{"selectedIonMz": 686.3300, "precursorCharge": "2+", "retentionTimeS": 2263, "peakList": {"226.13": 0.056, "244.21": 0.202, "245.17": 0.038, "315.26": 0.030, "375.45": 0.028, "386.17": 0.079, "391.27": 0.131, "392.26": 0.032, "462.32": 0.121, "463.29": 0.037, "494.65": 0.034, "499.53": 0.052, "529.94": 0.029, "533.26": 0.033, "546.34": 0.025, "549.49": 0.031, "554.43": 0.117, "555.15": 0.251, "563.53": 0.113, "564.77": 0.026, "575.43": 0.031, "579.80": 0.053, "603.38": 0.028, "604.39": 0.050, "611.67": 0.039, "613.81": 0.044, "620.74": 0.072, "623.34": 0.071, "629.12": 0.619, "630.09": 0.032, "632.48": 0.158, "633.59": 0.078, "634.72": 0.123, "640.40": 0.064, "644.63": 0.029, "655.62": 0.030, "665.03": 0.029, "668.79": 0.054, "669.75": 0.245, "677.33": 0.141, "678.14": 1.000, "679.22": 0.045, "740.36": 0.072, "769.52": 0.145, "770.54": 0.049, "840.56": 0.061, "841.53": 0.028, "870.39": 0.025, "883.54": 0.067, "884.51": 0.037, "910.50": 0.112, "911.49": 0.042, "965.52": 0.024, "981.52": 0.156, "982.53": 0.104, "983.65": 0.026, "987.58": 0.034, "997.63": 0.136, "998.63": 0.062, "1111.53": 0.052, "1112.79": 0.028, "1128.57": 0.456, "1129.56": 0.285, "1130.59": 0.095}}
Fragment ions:
m/z 629.12: y_11++
m/z 1128.57: b_10
m/z 1129.56: b_10 isotope
m/z 244.21: y_2
m/z 632.48: y_6
m/z 981.52: b_9
m/z 769.52: y_7
m/z 677.33: precursor-H2O++
m/z 997.63: y_9
m/z 391.27: y_3
m/z 462.32: y_4
m/z 563.53: y_10++
m/z 910.50: b_8
m/z 982.53: b_9 isotope
m/z 633.59: y_6 isotope
m/z 740.36: b_6
m/z 883.54: y_8
m/z 998.63: y_9 isotope
m/z 1111.53: b_10-NH3
m/z 770.54: y_7 isotope
m/z 911.49: b_8 isotope
m/z 884.51: y_8 isotope
m/z 463.29: y_4 isotope
m/z 392.26: y_3 isotope
m/z 575.43: y_5
m/z 603.38: b_5
Candidate: DMQNNHGIAFPK
Posterior probability: 0.99
Mods: none
Molecular formula: C59H90N18O18S
Monoisotopic mass: 1370.6401 Da
Precursor mass error: +3.9 ppm
Backbone bonds with an ion: 10 of 11
Precursor neutral mass: 1370.645 Da
Order not shown by the fragments: P11-K12

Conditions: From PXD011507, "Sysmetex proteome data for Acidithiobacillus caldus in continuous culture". Sample: Acidithiobacillus caldus. Experimental condition: strain: DSM 8584; genome: GCF_000175575.2; setting: axenic continuous culture, 38 °C; medium: Mackintosh basal salt medium with 5 mM potassium tetrathionate, pH 2.0. The sample was digested using trypsin. The spectra come from LTQ Orbitrap Elite, and fragmentation was by CID. Fragment masses are of low resolution, good to about 0.5 m/z.